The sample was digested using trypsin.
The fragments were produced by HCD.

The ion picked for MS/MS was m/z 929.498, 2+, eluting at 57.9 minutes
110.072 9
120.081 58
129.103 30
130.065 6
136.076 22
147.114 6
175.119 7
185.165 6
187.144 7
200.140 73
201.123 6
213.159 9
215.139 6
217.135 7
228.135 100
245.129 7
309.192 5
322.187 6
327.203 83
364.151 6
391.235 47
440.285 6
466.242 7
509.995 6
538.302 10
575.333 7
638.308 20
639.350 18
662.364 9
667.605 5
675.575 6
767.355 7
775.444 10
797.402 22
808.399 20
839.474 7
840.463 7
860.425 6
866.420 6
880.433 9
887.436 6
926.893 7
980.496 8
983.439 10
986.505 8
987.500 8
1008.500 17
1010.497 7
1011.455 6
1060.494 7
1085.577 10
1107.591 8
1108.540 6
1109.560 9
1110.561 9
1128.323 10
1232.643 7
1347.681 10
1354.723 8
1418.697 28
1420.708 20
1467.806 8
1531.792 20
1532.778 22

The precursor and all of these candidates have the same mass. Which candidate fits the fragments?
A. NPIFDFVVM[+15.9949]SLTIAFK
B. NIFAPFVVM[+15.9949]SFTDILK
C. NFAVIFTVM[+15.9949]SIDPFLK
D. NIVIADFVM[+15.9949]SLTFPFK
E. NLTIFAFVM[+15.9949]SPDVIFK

Option D. Ion types: b and y; matched: 1 for A, 2 for B, 1 for C, 14 for D and 2 for E.

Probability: 90%
Explained peaks: immonium F 120.08, y1-H2O 129.10, y1 147.11, internal-IV-CO 185.17, internal-LT-CO 187.14, a2 200.14, internal-SL 201.12, internal-IV 213.16, internal-LT 215.14, internal-FP-CO 217.14, b2 228.14, internal-FP 245.13, b3-H2O 309.19, b3 327.20, y3 391.24, b4 440.29, y4 538.30, y5 639.35, y7 839.47, y8 986.51, y9 1085.58, y10 1232.64, y11 1347.68, y12 1418.70, y13 1531.79